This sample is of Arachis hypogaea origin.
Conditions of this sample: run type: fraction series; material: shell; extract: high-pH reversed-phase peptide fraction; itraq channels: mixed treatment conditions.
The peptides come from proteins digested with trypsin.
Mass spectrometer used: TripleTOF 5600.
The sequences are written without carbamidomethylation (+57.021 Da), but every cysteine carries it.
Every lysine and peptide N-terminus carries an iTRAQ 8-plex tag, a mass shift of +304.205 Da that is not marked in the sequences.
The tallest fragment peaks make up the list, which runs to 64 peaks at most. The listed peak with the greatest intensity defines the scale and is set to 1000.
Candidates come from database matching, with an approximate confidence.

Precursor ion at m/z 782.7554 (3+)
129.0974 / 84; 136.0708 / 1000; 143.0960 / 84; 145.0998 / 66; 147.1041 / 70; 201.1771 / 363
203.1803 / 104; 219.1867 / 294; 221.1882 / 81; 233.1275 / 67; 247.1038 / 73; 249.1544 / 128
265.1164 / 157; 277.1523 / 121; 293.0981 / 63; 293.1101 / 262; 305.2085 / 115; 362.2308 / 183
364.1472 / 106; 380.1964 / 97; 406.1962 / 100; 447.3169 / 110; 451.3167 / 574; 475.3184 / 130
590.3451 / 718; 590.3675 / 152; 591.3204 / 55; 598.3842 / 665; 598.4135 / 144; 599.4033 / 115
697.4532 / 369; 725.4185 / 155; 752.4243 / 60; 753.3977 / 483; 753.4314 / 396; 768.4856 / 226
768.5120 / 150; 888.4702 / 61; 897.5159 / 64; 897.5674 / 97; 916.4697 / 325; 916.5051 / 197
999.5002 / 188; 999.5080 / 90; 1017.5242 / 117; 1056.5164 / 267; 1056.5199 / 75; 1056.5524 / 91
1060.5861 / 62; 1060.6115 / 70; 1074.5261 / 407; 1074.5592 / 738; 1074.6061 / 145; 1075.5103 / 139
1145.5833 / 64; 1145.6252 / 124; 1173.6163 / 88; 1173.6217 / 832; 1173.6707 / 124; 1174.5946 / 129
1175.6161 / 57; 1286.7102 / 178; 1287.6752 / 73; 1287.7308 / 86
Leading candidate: GLDYYTGVIYEAVFK [secure, 99%]
Calculated mass: 2345.2769 Da
Error: -13.8 ppm
Share of listed intensity explained: 40%
Cleavages seen: 13 of 14
Peak identities:
129.0974 / 84 [unknown]; 136.0708 / 1000 [unknown]; 143.0960 / 84 [unknown]; 145.0998 / 66 [unknown]; 147.1041 / 70 [unknown]; 201.1771 / 363 [unknown]
203.1803 / 104 [unknown]; 219.1867 / 294 [unknown]; 221.1882 / 81 [unknown]; 233.1275 / 67 [unknown]; 247.1038 / 73 [unknown]; 249.1544 / 128 [unknown]
265.1164 / 157 [unknown]; 277.1523 / 121 [unknown]; 293.0981 / 63 [unknown]; 293.1101 / 262 [unknown]; 305.2085 / 115 [unknown]; 362.2308 / 183 [b1]
364.1472 / 106 [internal YEA]; 380.1964 / 97 [unknown]; 406.1962 / 100 [internal IYE]; 447.3169 / 110 [a2]; 451.3167 / 574 [y1]; 475.3184 / 130 [b2]
590.3451 / 718 [b3]; 590.3675 / 152 [unknown]; 591.3204 / 55 [unknown]; 598.3842 / 665 [y2]; 598.4135 / 144 [unknown]; 599.4033 / 115 [unknown]
697.4532 / 369 [y3]; 725.4185 / 155 [unknown]; 752.4243 / 60 [unknown]; 753.3977 / 483 [b4]; 753.4314 / 396 [unknown]; 768.4856 / 226 [y4]
768.5120 / 150 [unknown]; 888.4702 / 61 [a5]; 897.5159 / 64 [unknown]; 897.5674 / 97 [unknown]; 916.4697 / 325 [b5]; 916.5051 / 197 [unknown]
999.5002 / 188 [unknown]; 999.5080 / 90 [b6-H2O]; 1017.5242 / 117 [b6]; 1056.5164 / 267 [unknown]; 1056.5199 / 75 [b7-H2O]; 1056.5524 / 91 [unknown]
1060.5861 / 62 [y6]; 1060.6115 / 70 [unknown]; 1074.5261 / 407 [b7]; 1074.5592 / 738 [unknown]; 1074.6061 / 145 [unknown]; 1075.5103 / 139 [unknown]
1145.5833 / 64 [unknown]; 1145.6252 / 124 [unknown]; 1173.6163 / 88 [b8]; 1173.6217 / 832 [unknown]; 1173.6707 / 124 [y7]; 1174.5946 / 129 [unknown]
1175.6161 / 57 [unknown]; 1286.7102 / 178 [b9]; 1287.6752 / 73 [unknown]; 1287.7308 / 86 [unknown]